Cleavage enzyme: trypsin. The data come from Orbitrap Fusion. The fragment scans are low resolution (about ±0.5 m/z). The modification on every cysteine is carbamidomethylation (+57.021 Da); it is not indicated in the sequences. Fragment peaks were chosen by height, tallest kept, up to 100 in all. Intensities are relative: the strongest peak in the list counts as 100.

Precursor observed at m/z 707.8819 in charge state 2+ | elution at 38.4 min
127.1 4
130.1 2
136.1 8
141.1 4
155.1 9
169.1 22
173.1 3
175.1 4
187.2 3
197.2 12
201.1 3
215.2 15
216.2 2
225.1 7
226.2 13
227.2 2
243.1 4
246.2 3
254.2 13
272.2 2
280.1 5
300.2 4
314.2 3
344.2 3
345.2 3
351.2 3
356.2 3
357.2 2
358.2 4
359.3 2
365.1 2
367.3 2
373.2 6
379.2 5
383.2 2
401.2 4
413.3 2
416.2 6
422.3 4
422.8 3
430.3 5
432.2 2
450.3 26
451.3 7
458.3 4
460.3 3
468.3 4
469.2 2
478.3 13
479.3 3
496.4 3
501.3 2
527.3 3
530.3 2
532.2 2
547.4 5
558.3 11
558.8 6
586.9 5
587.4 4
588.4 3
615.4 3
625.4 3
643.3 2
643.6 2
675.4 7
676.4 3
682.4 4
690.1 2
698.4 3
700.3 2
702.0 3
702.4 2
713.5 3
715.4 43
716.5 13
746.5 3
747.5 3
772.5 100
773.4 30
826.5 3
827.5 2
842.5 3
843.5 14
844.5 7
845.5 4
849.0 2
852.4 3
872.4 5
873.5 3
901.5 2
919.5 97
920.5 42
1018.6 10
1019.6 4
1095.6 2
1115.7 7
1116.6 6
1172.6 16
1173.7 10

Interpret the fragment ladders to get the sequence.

In neutral form, the 2+ precursor at m/z 707.8819 has a mass of 1413.749 Da.

y ladder, read from the C-terminal end, beginning with water plus a proton (19.018):
y1 175.1: +156.1 = R
y2 246.2: +71.1 = A
y3 359.3: +113.1 = L/I
y4 416.2: +56.9 = G
y5 547.4: +131.2 = M
y7 715.4: +168.0 = possibly A + P (order not shown)
y8 772.5: +57.1 = G
y9 919.5: +147.0 = F
y10 1018.6: +99.1 = V
y11 1115.7: +97.1 = P
y12 1172.6: +56.9 = G
MH+ exceeds the last y ion by 242.2, corresponding to possibly E + L/I, or K/Q + N (order not shown)

For the b series, read from the N-terminus and start from a proton (1.007):
b2 243.1: +242.1 = possibly E + L/I, or K/Q + N (order not shown)
b3 300.2: +57.1 = G
b5 496.4: +196.2 = possibly P + V (order not shown)
b7 700.3: +203.9 = possibly F + G, or G + M(+15.99) (order not shown)

Result: <gap 242.1>GPVFG<gap 168.0>MGLAR, incomplete where a mass is shown. L = Leu or Ile.

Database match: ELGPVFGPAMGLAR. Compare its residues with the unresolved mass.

EL accounts for the 242.1 gap (calc. 242.127).
PA accounts for the 168.0 gap (calc. 168.090).
The peptide's calculated mass is 1413.744 Da.

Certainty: 99%
Interpreted peaks: {"772.5": "y8", "919.5": "y9", "715.4": "y7", "920.5": "y9 isotope", "773.4": "y8 isotope", "1172.6": "y12", "215.2": "a2", "716.5": "y7 isotope", "226.2": "b2-NH3", "478.3": "b5-H2O", "558.3": "y11^2+", "1173.7": "y12 isotope", "1018.6": "y10", "1115.7": "y11", "225.1": "b2-H2O", "416.2": "y4", "1116.6": "y11 isotope", "379.2": "b4-H2O", "547.4": "y5", "175.1": "y1", "468.3": "a5", "1019.6": "y10 isotope", "243.1": "b2", "300.2": "b3", "682.4": "b7-H2O", "615.4": "a6", "479.3": "b5-H2O isotope", "698.4": "y7-NH3", "625.4": "b6-H2O", "246.2": "y2", "496.4": "b5", "530.3": "y5-NH3", "272.2": "a3", "700.3": "b7", "359.3": "y3"}